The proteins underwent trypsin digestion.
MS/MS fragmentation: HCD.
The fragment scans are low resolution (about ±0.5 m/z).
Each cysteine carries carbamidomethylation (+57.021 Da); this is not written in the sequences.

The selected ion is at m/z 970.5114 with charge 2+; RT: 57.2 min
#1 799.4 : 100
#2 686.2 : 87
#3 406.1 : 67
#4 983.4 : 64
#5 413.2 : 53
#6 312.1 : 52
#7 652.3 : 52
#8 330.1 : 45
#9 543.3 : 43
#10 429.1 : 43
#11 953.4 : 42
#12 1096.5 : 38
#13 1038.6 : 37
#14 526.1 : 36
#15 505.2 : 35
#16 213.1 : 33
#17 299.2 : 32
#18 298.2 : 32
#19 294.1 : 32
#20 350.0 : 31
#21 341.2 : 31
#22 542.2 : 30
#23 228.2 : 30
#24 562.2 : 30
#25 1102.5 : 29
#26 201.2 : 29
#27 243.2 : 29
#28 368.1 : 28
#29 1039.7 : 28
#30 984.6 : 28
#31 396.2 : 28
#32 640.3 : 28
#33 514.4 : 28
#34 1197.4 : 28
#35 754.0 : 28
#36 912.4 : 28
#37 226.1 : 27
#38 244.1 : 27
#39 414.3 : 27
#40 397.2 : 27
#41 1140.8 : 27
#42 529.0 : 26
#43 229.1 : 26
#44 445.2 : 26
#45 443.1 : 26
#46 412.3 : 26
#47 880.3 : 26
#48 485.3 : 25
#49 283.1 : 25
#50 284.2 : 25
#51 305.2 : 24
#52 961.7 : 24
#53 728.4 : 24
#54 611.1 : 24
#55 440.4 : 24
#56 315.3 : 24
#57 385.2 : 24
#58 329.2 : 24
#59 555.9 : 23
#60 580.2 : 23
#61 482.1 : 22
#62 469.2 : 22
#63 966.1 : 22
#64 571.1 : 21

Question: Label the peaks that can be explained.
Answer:
305.2,y3 +SAK
406.1,y4 +T
505.2,y5 +V
652.3,y6 +F
799.4,y7 +F
912.4,y8 +I
983.4,y9 +A
1096.5,y10 +L
299.2,b3 +LGQ
413.2,b4 +N
396.2,b4-NH3
482.1,b5-H2O
385.2,a4
961.7,precursor-H2O++
984.6,y9 isotope

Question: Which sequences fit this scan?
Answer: LGQNSTDQLAIFFVTSAK, near certain, 99%

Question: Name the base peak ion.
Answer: Identity of m/z 799.4: y7 - the last 7 residues (FFVTSAK), charge 1+.

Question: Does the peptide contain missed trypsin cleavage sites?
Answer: None present.

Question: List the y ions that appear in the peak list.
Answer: y3, y4, y5, y6, y7, y8, y9 and y10.

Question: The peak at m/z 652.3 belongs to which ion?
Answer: m/z 652.3 is assigned as y6, that is, the last 6 residues (FVTSAK), charge 1+.